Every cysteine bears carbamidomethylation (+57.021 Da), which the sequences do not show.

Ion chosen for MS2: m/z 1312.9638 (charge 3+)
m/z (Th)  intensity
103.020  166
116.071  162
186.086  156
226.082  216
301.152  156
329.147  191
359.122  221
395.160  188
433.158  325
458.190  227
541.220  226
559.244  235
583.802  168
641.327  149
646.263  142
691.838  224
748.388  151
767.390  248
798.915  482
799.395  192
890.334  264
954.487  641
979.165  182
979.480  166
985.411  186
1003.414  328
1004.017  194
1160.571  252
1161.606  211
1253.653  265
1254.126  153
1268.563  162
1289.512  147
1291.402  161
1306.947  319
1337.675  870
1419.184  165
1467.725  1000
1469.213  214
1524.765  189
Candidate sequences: {"ENDVTSEDLPYPAWGQQVPDVTLTDPIHETEVSVR": "very strong, 99%"}
PTMs: none
Chemical formula: C172H262N44O62
Calculated mass: 3935.8701 Da
Precursor error: -0.1 ppm
Intensity explained: 72%
Bond coverage: 17 of 34
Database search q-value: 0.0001
Taxon: Haloferax mediterranei
Observed mass: 3935.870 Da
Stretches of unproven order: E1-D3, E7-D8, P12-A13, G15-Q17, P19-V21, P26-R35
Marked peaks:
ion	m/z
y26 2+	1467.725
y24 2+	1337.675
y17 2+	954.487
y14 2+	798.915
b9	1003.414
int. TSED	433.158
p-H2O 3+	1306.947
y22 2+	1253.653
b8	890.334
y21 2+	1160.571
b5	559.244
b4	458.190
b5-H2O	541.220
y12 2+	691.838
b3	359.122
b2-H2O	226.082
y18 2+	1004.017
b9-H2O	985.411
y10 2+	583.802
y25 2+	1419.184
int. GQ	186.086
y13 2+	748.388
y11 2+	641.327
b6	646.263

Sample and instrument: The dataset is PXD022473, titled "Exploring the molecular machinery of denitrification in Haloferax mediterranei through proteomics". The material is from Haloferax mediterranei ATCC 33500. Digestion protease: trypsin. The experiment used CID for fragmentation.